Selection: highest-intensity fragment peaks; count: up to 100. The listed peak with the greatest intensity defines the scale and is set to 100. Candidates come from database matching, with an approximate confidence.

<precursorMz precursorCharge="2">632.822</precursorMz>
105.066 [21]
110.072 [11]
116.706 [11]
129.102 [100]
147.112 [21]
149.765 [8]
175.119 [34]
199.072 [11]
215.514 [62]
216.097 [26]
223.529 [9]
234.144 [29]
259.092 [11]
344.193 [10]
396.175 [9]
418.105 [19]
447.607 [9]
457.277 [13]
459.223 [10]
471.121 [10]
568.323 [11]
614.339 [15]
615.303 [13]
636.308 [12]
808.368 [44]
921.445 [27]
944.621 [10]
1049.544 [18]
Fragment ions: 147.112 y1 +K | 234.144 y2 +S | 636.308 y6 | 808.368 y8 +GD | 921.445 y9 +L | 1049.544 y10 +K | 216.097 b2 +SQ | 344.193 b3 +K | 457.277 b4 +L | 129.102 y1-H2O | 396.175 y8-NH3++ | 199.072 b2-NH3
Peptide matches:
1. SQKLGDSESVSK (99%)
PTMs: none; Molecular formula: C51H89N15O22; Monoisotopic mass: 1263.6307 Da; Intensity explained: 55%; Bonds covered: 6 of 11; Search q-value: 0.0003; Protein: Ras GTPase-activating-like protein IQGAP2 (IQGAP2, Q13576); Protein positions: 503-514

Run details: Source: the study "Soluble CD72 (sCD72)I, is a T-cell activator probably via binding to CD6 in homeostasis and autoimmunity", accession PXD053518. organism=Homo sapiens. The digestion used trypsin. Instrument: Q Exactive HF; fragmentation: HCD.